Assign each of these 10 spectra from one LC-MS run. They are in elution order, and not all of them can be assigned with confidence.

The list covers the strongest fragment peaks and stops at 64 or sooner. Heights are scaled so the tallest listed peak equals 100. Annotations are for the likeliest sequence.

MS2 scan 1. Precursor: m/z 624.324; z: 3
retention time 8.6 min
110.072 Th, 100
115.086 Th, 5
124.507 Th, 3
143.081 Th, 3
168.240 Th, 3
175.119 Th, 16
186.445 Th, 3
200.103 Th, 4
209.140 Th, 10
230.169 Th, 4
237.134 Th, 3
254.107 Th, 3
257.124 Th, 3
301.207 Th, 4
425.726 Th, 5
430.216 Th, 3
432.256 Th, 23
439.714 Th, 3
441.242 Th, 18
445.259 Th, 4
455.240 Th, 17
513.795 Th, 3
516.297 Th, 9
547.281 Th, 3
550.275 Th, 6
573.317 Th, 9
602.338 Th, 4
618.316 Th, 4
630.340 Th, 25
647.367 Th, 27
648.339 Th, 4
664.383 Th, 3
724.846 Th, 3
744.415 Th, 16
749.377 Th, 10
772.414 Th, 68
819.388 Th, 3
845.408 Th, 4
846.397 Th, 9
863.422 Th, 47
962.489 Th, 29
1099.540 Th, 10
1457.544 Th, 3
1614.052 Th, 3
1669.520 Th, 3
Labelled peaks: none made
Match: no reliable match
Neutral mass: 1869.950 Da

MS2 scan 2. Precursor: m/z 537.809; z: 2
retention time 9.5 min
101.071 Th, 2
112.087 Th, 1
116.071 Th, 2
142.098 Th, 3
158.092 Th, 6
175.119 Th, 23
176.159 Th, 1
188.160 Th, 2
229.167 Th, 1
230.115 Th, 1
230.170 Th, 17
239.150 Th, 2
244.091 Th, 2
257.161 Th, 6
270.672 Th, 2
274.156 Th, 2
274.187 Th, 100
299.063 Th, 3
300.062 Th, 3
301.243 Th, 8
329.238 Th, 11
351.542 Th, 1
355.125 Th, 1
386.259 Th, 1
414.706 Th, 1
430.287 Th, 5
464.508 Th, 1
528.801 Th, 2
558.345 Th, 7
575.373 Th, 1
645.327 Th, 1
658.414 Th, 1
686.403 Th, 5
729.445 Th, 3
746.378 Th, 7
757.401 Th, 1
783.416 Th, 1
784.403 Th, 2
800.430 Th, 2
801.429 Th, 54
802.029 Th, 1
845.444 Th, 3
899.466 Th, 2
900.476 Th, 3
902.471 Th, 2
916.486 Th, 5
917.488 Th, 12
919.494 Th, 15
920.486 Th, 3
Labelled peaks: {"imm(Q)": 101.071, "imm(R-NH3)": 112.087, "y1-NH3": 158.092, "y1": 175.119, "int. TQ": 230.115, "whole tag": 230.170, "int. QD": 244.091, "y2-NH3": 257.161, "y2": 274.187, "a1": 301.243, "b1": 329.238, "b2": 430.287, "parent-H2O++": 528.801, "b3": 558.345, "y5": 645.327, "b4": 686.403, "y6": 746.378, "b5-H2O": 783.416, "b5-NH3": 784.403, "b5": 801.429}
Match: (+229.16)-VTQQDVR (prob. 80%)
Neutral mass: 1073.603 Da

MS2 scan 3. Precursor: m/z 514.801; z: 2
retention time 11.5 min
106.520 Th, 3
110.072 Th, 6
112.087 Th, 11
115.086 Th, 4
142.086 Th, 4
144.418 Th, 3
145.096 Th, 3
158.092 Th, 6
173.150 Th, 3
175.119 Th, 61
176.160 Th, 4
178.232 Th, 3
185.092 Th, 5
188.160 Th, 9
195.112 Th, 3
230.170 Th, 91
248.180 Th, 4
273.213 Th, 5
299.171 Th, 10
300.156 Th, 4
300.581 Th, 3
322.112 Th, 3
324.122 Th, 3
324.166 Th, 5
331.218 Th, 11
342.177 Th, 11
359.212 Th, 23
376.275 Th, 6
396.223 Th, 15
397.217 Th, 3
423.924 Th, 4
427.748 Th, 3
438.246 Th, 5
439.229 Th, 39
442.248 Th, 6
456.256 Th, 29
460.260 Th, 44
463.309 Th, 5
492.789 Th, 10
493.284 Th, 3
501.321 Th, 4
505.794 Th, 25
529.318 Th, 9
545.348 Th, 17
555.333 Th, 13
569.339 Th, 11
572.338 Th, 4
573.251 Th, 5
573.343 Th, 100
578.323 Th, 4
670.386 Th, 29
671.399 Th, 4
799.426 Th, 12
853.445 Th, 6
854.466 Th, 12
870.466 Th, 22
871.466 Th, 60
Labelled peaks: {"imm(R-NH3)": 112.087, "y1-NH3": 158.092, "y1": 175.119, "int. PS": 185.092, "int. PP": 195.112, "whole tag": 230.170, "a1": 331.218, "y3-NH3": 342.177, "b1": 359.212, "y4-H2O": 438.246, "y4-NH3": 439.229, "b2-H2O": 442.248, "y4": 456.256, "b2": 460.260, "parent-H2O++": 505.794, "a3": 545.348, "b3-H2O": 555.333, "y5": 569.339, "b3": 573.343}
Match: (+229.16)-ETLPPSR (prob. 70%)
Neutral mass: 1027.587 Da

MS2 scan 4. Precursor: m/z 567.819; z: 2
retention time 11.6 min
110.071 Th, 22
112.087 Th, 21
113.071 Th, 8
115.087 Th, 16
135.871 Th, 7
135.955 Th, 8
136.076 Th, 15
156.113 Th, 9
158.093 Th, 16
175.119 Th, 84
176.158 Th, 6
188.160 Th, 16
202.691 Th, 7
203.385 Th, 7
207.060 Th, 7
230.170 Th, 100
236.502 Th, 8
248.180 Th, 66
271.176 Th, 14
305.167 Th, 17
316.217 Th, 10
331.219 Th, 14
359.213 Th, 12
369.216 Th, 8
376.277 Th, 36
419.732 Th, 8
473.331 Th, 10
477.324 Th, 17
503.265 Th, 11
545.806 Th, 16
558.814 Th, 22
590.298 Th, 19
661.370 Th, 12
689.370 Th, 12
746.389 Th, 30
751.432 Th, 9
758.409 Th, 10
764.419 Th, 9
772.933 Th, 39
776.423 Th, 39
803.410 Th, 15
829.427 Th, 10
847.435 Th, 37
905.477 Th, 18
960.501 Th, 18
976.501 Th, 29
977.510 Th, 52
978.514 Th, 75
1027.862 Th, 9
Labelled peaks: {"imm(R-NH3)": 112.087, "y1-NH3": 158.093, "y1": 175.119, "whole tag": 230.170, "y2-NH3": 271.176, "a1": 331.219, "b1": 359.213, "b3": 503.265, "parent-H2O++": 558.814, "b4": 590.298, "a5": 661.370, "b5": 689.370, "b6": 746.389, "y8-H2O": 758.409, "y8": 776.423, "b7-H2O": 829.427, "b7": 847.435}
Match: (+229.16)-EGSSVGTLR (prob. 95%)
PTMs: a TMT 6/10/11-plex tag on the N-terminus; Chemical formula: C44[13C]4H84N13[15N]O17; From protein: Ladinin 1 (LAD1, A0A8V1ADK9); Taxon: Gallus gallus; Neutral mass: 1133.623 Da

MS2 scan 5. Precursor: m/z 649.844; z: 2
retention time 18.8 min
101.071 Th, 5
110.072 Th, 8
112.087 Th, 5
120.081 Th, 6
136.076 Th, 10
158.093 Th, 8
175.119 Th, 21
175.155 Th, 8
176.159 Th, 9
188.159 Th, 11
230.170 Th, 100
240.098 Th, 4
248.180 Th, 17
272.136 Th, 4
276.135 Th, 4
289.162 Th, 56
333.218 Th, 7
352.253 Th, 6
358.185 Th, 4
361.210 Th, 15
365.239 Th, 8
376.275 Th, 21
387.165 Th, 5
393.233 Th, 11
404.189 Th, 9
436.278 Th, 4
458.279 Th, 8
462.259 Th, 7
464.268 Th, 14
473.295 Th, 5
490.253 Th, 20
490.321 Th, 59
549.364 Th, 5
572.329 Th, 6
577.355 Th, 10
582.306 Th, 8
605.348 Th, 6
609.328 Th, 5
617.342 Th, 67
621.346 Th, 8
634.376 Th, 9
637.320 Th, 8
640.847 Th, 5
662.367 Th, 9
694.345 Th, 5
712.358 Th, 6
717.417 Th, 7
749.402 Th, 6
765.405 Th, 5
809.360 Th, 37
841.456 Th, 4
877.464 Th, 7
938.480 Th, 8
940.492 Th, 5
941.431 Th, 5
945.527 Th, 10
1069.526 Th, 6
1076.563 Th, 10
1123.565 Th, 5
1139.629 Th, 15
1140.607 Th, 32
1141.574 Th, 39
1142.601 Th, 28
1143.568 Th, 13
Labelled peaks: none made
Match: unidentified
Neutral mass: 1297.673 Da

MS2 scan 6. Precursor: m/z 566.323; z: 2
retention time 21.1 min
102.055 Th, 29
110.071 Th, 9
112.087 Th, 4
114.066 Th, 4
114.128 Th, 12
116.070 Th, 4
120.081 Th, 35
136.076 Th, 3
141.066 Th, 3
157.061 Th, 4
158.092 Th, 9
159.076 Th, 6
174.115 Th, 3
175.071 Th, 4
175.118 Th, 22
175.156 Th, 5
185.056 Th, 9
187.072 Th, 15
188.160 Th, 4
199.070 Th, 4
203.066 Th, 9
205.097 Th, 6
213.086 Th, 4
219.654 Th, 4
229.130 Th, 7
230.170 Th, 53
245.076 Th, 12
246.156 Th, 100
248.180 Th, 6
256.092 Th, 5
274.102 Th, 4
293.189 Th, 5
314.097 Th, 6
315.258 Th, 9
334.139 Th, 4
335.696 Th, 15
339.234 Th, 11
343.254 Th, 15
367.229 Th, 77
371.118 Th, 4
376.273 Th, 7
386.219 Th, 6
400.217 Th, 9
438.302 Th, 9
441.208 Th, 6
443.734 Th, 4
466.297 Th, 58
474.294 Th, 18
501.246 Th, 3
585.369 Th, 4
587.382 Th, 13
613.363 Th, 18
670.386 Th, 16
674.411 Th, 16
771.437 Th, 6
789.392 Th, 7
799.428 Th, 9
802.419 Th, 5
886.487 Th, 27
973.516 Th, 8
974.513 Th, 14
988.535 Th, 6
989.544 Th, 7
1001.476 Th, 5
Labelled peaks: {"imm(R-NH3)": 112.087, "y1-NH3": 158.092, "y1": 175.118, "y2-NH3": 229.130, "whole tag": 230.170, "y2": 246.156, "a1": 315.258, "b1": 343.254, "y4-NH3": 441.208, "b2": 474.294, "b3": 587.382, "b4": 674.411, "y7": 789.392, "b6": 886.487}
Match: (+229.16)-IMLSPDAR (prob. 85%)
PTMs: a TMT 6/10/11-plex tag on the N-terminus; Chemical formula: C46[13C]4H87N12[15N]O14S; Neutral mass: 1130.631 Da

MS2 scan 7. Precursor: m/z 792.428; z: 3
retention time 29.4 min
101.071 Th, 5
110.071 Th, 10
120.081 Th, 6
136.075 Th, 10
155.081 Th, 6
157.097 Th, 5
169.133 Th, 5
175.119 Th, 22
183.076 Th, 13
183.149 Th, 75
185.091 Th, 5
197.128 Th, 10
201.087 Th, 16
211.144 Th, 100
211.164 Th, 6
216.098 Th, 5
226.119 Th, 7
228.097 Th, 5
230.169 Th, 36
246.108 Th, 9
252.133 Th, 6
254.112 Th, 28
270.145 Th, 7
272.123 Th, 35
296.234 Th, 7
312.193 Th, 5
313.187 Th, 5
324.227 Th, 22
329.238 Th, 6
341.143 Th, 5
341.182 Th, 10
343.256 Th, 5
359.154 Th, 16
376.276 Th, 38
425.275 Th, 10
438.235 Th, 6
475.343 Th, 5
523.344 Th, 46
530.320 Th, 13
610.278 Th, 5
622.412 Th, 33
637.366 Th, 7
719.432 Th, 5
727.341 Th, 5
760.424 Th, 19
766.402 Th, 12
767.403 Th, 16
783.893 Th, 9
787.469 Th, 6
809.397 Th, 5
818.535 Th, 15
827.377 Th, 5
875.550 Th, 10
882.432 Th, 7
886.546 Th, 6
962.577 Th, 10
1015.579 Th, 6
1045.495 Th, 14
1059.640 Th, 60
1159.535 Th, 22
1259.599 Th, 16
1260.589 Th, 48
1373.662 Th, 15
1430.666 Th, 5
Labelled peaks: {"imm(Q)": 101.071, "imm(F)": 120.081, "b2-H2O": 183.076, "b2": 201.087, "int. SAS-H2O": 228.097, "whole tag": 230.169, "int. SAS": 246.108, "int. PTA-H2O": 252.133, "b3-H2O": 254.112, "int. PTA": 270.145, "b3": 272.123, "int. TLP": 312.193, "b4-H2O": 341.143, "int. PTAA": 341.182, "b4": 359.154, "y1": 376.276, "int. PSGPV": 438.235, "y2": 523.344, "y8++": 530.320, "b7-H2O": 610.278, "y3": 622.412, "y5": 818.535, "y6": 875.550, "y7": 962.577, "y8": 1059.640}
Match: (+42.01)-ASASPTAATSQSTLPSGPVVFK(+229.16) (prob. 90%)
PTMs: acetylation on the N-terminus and a TMT 6/10/11-plex tag on K22; Chemical formula: C102[13C]4H172N25[15N]O35; From protein: Mal, T cell differentiation protein like (MALL, A0A8V0Z0M4); Taxon: Gallus gallus; Neutral mass: 2374.262 Da

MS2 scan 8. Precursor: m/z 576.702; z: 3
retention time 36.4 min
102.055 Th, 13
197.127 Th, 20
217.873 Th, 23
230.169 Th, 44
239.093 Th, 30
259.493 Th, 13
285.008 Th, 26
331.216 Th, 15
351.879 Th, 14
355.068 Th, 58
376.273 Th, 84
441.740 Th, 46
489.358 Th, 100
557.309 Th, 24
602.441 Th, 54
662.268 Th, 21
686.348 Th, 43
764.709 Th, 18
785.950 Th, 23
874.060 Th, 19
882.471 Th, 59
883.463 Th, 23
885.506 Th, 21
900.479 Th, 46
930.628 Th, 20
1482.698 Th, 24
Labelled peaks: {"imm(E)": 102.055, "whole tag": 230.169, "b1": 331.216, "y1": 376.273, "y2": 489.358, "b3": 557.309, "y3": 602.441, "b4": 686.348, "b6-H2O": 882.471, "b6": 900.479}
Match: (+229.16)-TPEELTLLLIK(+229.16) (prob. 98%)
PTMs: a TMT 6/10/11-plex tag on the N-terminus and a TMT 6/10/11-plex tag on K11; Chemical formula: C75[13C]8H144N14[15N]2O22; From protein: Pleckstrin homology domain containing A5 (PLEKHA5, A0A8V0YTH6); Taxon: Gallus gallus; Neutral mass: 1727.084 Da

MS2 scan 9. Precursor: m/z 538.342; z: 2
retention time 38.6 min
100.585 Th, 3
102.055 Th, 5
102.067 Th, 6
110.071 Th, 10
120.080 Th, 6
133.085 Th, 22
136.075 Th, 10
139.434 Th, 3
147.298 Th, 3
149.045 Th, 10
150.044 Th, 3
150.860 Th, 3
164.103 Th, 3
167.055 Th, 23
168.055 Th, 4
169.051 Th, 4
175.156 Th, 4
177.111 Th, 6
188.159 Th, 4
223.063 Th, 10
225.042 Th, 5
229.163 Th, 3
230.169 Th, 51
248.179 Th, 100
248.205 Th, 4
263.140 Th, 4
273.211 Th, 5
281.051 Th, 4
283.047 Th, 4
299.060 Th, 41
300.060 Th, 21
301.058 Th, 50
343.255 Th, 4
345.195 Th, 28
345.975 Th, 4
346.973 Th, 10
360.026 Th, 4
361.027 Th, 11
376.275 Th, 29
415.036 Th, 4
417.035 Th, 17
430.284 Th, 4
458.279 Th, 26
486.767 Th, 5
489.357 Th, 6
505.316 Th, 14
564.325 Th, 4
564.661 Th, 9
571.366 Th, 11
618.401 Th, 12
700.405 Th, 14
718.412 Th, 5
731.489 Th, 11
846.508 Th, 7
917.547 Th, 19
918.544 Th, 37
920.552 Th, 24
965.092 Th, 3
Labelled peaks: none made
Match: no confident match
Neutral mass: 1074.669 Da

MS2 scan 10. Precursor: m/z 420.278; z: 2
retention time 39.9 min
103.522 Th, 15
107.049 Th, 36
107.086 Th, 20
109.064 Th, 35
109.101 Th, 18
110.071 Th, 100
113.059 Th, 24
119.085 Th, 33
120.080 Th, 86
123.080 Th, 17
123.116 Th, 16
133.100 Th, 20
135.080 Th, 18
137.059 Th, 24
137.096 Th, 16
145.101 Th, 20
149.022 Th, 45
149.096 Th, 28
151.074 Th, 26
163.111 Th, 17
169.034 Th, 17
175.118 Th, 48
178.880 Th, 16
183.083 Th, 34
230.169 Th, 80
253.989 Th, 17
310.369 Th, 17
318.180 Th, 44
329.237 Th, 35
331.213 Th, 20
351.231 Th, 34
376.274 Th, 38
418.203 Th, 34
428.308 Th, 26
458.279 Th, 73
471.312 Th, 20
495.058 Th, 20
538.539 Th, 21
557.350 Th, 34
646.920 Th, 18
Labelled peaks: none made
Match: unidentified
Neutral mass: 838.541 Da

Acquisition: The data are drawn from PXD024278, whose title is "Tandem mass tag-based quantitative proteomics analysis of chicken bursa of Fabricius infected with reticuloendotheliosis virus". Taxon: Gallus gallus. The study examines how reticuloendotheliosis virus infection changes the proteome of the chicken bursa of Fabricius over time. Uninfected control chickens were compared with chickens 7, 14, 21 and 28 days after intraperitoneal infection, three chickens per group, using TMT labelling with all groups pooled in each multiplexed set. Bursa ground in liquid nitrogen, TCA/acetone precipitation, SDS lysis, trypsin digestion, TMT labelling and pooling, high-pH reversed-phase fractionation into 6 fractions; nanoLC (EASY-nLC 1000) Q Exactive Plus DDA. Experimental condition: strain: specific-pathogen-free chicken; material: bursa of Fabricius; fraction: 8. The digest was prepared with trypsin. Spectra were recorded on Q Exactive Plus using HCD fragmentation.